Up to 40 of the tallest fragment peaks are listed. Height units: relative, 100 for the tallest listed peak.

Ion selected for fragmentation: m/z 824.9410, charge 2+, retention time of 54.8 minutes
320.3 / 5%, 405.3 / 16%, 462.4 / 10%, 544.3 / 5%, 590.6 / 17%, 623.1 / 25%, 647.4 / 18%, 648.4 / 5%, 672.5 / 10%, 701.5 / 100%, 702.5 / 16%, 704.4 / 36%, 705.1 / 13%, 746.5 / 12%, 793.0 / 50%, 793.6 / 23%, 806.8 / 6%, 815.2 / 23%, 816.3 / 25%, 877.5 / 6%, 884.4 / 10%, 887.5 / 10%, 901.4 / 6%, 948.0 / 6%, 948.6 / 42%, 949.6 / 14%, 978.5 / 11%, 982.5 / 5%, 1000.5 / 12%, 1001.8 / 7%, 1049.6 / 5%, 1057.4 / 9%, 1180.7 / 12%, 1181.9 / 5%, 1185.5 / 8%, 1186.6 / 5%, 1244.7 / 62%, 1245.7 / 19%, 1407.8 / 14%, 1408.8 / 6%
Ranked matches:
* IKYPM[Oxidation]LADPTGALSR, fairly confident
Molecular formula: C73H121N19O22S
Monoisotopic mass: 1647.8654 Da
Error: +1.2 ppm
Matched intensity: 56%
Bonds covered: 5 of 14
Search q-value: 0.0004
Protein match: Alkyl hydroperoxide reductase C (ahpC, A0A6I0SCN1)
Protein's organism: Bacteroides thetaiotaomicron
Peak identities:
405.3 → b3
623.1 → y12++
701.5 → y7
702.5 → y7 13C
704.4 → y13++
887.5 → y9
948.6 → b8
949.6 → b8 13C
982.5 → y10-H2O
1000.5 → y10
1185.5 → b11-H2O
1244.7 → y12
1245.7 → y12 13C
1407.8 → y13
1408.8 → y13 13C

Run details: The biological source of the sample is Bacteroides thetaiotaomicron. Sample details: strain: 3731. Proteins were subjected to digestion with trypsin. Fragmentation: CID; instrument: LTQ Orbitrap Classic. Fragment masses are of low resolution, good to about 0.5 m/z.